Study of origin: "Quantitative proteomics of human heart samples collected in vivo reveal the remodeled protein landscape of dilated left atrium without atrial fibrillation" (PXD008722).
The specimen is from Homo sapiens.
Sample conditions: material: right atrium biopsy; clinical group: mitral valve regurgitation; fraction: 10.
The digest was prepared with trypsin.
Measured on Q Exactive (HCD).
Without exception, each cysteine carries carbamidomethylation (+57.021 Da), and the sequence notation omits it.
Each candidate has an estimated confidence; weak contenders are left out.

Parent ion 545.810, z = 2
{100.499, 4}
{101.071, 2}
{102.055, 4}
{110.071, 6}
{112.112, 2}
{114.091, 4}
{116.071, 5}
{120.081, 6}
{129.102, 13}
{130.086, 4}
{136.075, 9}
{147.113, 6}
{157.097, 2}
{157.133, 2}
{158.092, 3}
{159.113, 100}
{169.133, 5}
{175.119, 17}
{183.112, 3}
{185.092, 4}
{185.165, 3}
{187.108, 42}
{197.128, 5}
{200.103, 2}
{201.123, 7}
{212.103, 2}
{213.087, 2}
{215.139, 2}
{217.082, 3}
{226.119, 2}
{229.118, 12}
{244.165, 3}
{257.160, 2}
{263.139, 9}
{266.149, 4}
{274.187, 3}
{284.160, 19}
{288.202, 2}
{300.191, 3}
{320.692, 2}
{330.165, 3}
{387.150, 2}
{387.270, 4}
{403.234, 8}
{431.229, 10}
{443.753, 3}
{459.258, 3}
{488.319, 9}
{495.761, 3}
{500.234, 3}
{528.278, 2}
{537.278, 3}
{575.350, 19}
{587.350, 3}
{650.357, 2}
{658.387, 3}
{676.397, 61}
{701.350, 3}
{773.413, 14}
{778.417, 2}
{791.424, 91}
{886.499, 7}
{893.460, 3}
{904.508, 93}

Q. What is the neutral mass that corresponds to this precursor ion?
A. Multiplying (m/z − 1.00728) by 2 gives a neutral mass of 1089.605 Da.

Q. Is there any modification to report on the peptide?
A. Negative.

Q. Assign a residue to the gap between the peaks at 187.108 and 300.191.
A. The observed gap, 113.083, agrees with the residue mass of leucine or isoleucine (L/I), 113.084.

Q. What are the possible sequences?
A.
1. SVIDTSTIVR (almost certain, 99%)

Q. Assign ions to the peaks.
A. y1-NH3 at 158.09; a2 at 159.11; y1 at 175.12; b2 at 187.11; int TI-H2O at 197.13; int ID-CO at 201.12; int TI at 215.14; int DT at 217.08; int ID at 229.12; y2-NH3 at 257.16; y2 at 274.19; b3 at 300.19; int IDT at 330.17; y3 at 387.27; y8-H2O++ at 443.75; y4 at 488.32; y5 at 575.35; y6-H2O at 658.39; y6 at 676.40; y7-H2O at 773.41; y7 at 791.42; y8-H2O at 886.50; y8 at 904.51

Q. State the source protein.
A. Striatin (STRN, O43815), residues 259 to 268.